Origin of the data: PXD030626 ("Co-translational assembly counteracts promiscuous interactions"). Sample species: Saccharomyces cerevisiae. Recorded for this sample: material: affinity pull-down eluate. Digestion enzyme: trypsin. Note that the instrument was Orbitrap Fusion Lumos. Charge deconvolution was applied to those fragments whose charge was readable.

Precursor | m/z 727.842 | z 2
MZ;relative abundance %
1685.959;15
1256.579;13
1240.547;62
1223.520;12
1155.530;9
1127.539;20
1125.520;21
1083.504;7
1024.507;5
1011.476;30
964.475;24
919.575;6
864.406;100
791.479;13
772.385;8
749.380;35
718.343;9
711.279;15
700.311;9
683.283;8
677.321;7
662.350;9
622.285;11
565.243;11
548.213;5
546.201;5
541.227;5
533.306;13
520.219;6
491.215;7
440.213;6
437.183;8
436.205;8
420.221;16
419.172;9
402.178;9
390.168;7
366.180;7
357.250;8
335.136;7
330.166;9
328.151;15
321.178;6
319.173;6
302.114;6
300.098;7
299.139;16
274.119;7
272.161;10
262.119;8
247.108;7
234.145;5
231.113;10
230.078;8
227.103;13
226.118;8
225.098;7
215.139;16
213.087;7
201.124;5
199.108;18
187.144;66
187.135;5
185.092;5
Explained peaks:
319.173  y3 +SGR
420.221  y4 +T
533.306  y5 +I
662.350  y6 +E
749.380  y7 +S
864.406  y8 +D
1011.476  y9 +F
1125.520  y10 +N
1240.547  y11 +D
677.321  y12^2 +L
215.139  b2 +TL
330.166  b3 +D
187.144  a2
230.078  internal DN
262.119  internal NF
Rank 1: TLDNFDSEITSGR
Confidence: 99%
Lower-ranked matches: nothing close
Modifications: none
Elemental formula: C60H95N17O25
Calculated monoisotopic mass: 1453.6685 Da
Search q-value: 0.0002
Organism: Saccharomyces cerevisiae
Precursor neutral mass: 1453.669 Da
Order not shown by the fragments: S11-R13